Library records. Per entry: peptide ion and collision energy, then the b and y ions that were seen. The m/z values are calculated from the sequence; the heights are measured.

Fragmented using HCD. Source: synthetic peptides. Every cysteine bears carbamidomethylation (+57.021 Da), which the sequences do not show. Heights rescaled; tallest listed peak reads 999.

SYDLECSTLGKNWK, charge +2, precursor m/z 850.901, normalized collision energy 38
147.1128	166	y1+
251.1026	455	b2+
333.1921	182	y2+
366.1296	999	b3+
447.2350	187	y3+
575.3300	78	y4+
632.3515	251	y5+
745.4355	102	y6+
1093.5459	137	y9+
1222.5885	83	y10+

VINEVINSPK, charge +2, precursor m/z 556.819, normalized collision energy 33
147.1128	34	y1+
213.1598	327	b2+
244.1656	243	y2+
279.6659	3	y5++
327.2027	119	b3+
331.1976	221	y3+
445.2405	287	y4+
450.7429	10	y8++
456.2453	146	b4+
507.2849	8	y9++
555.3137	14	b5+
558.3246	431	y5+
657.3930	330	y6+
668.3978	3	b6+
786.4356	233	y7+
900.4785	999	y8+
1013.5626	87	y9+

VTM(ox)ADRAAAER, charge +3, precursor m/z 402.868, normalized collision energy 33
175.1190	966	y1+
201.1234	197	b2+
304.1616	50	y2+
337.1906	665	y6++
375.1987	160	y3+
394.7041	150	y7++
430.2227	999	y8++
446.2358	136	y4+
503.7404	532	y9++
517.2729	262	y5+
554.2642	805	y10++